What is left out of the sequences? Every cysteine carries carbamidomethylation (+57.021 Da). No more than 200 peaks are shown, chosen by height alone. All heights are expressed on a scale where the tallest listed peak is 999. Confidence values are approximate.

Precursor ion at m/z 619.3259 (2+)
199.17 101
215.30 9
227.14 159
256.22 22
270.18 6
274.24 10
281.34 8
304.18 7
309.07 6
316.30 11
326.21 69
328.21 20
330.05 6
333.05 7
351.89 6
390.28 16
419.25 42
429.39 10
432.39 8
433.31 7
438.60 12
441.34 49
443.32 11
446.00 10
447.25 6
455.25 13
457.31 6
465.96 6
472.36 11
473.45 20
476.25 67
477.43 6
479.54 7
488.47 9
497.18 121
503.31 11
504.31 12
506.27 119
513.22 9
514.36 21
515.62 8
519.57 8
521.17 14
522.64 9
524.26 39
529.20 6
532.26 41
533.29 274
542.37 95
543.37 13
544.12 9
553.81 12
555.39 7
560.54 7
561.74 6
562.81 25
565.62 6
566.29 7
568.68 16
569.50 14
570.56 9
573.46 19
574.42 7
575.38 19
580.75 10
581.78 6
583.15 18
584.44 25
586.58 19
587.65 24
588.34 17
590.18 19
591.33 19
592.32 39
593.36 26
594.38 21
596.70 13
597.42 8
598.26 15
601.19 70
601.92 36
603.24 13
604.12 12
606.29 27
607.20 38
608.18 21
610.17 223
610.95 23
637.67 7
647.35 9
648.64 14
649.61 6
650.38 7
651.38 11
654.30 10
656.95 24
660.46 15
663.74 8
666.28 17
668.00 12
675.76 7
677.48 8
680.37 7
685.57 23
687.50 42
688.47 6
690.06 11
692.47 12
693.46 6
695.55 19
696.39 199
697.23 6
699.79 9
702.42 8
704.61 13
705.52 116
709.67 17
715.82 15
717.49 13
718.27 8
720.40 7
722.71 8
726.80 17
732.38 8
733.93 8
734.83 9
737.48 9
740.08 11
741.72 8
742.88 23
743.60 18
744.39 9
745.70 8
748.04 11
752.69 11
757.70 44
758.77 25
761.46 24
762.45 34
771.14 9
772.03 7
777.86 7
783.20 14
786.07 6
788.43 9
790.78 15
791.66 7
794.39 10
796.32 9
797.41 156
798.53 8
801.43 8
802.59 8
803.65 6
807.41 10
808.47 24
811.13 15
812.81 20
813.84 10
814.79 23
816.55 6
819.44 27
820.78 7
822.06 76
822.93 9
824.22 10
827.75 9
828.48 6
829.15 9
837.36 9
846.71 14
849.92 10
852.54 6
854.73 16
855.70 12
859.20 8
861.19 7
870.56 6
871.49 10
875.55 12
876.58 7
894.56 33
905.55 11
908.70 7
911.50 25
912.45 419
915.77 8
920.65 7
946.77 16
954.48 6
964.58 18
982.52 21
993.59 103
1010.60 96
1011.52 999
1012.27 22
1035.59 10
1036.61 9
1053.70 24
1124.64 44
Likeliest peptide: IIVDTYGGYAR(+10.01)
Certainty: 0.99
Modifications: a heavy SILAC label on R11; Theoretical neutral mass: 1236.6378 Da; Explained intensity: 61%; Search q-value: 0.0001; Source protein: S-adenosylmethionine synthase (metK, A6QHX0); Species: Staphylococcus aureus; Precursor neutral mass: 1236.637 Da; Order not fixed by the main ion series: none
Peak annotations: 1011.52: y9, 912.45: y8, 533.29: y5, 610.17: precursor-H2O²⁺, 696.39: y6, 227.14: b2, 797.41: y7, 497.18: y9-H2O²⁺, 506.27: y9²⁺, 705.52: b6, 993.59: y9-H2O, 199.17: a2, 542.37: b5, 326.21: b3, 476.25: y4, 441.34: b4, 1124.64: y10, 687.50: b6-H2O, 419.25: y3, 524.26: b5-H2O, 762.45: b7, 819.44: b8, 562.81: y10²⁺, 1053.70: b10, 256.22: y2, 514.36: a5, 982.52: b9, 543.37: b5 iso1, 798.53: y7 iso1, 697.23: y6 iso1, 477.43: y4 iso1, 688.47: b6-H2O iso1

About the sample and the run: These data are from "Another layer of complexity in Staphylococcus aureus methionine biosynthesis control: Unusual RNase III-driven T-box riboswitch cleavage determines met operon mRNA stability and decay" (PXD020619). This sample is of Staphylococcus aureus subsp. aureus str. Newman origin. Enzymatic digestion was performed using trypsin. Fragmentation method: CID. Expect fragment mass errors of up to 0.5 m/z.